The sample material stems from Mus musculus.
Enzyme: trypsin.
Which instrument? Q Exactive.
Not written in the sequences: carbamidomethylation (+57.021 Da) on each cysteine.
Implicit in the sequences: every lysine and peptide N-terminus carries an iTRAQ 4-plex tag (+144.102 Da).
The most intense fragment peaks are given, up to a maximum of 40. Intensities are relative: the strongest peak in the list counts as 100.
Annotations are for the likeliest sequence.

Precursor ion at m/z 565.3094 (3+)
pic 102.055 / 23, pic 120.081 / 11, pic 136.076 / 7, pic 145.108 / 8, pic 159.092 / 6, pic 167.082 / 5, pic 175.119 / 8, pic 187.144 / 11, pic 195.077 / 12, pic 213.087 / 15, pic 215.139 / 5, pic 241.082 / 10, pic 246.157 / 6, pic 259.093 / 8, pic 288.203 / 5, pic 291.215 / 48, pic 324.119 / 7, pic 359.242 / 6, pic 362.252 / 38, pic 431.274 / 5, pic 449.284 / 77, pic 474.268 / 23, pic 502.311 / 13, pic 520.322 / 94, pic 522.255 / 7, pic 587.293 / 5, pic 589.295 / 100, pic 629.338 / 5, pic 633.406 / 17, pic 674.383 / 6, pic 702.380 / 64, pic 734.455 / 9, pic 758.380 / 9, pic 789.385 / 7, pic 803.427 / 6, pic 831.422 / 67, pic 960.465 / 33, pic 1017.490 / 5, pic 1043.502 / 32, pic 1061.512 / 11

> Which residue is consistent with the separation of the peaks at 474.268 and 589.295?
Observed difference: 115.027. Matching residue: aspartate (D). Residue mass: 115.027.

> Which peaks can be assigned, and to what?
589.295 → b4
520.322 → y4
449.284 → y3
831.422 → b6
702.380 → b5
291.215 → y1
362.252 → y2
960.465 → b7
1043.502 → b8-18
474.268 → b3
102.055 → Imm-E
633.406 → y5
502.311 → y4-18
1061.512 → b8
187.144 → int. TL-28
241.082 → int. EE-18
734.455 → y6
145.108 → whole tag
259.093 → int. EE
359.242 → b2
246.157 → b1
674.383 → a5
803.427 → a6
431.274 → y3-18
215.139 → int. TL

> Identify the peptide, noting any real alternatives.
TIDDLEETLASAK
Match probability: 99%

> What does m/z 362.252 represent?
Identity of m/z 362.252: y2 - the last 2 residues (AK), charge 1+.

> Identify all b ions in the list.
b1, b2, b3, b4, b5, b6, b7 and b8.

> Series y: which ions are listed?
y1, y2, y3, y4, y5 and y6.